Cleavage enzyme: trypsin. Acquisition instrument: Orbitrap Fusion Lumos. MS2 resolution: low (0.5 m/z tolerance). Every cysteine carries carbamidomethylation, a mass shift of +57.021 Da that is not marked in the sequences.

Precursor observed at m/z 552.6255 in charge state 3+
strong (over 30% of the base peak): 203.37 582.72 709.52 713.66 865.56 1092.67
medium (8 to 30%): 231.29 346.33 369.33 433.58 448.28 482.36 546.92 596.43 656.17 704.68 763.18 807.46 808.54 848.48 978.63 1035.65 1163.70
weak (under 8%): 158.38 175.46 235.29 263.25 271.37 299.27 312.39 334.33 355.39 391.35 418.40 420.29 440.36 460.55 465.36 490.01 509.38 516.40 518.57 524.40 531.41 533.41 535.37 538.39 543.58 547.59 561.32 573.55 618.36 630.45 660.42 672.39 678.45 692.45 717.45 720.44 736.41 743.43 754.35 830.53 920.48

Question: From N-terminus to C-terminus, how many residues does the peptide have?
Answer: Residue count: 16.

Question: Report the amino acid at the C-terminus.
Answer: Arginine, symbol R.

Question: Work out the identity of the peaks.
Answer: 312.39 = y(2); 369.33 = y(3); 482.36 = y(4); 596.43 = y(5); 709.52 = y(6); 355.39 = y(6)++; 808.54 = y(7); 865.56 = y(8); 433.58 = y(8)++; 978.63 = y(9); 490.01 = y(9)++; 1035.65 = y(10); 518.57 = y(10)++; 1092.67 = y(11); 1163.70 = y(12); 582.72 = y(12)++; 656.17 = y(13)++; 713.66 = y(14)++; 763.18 = y(15)++; 231.29 = b(2); 678.45 = b(7); 848.48 = b(9); 692.45 = y(6)-NH3; 704.68 = y(14)-H2O++; 660.42 = b(7)-H2O; 203.37 = a(2); 346.33 = b(3) or y(10)+++

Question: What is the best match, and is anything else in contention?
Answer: MVDFAGGIGVLNLGHR, probability 99%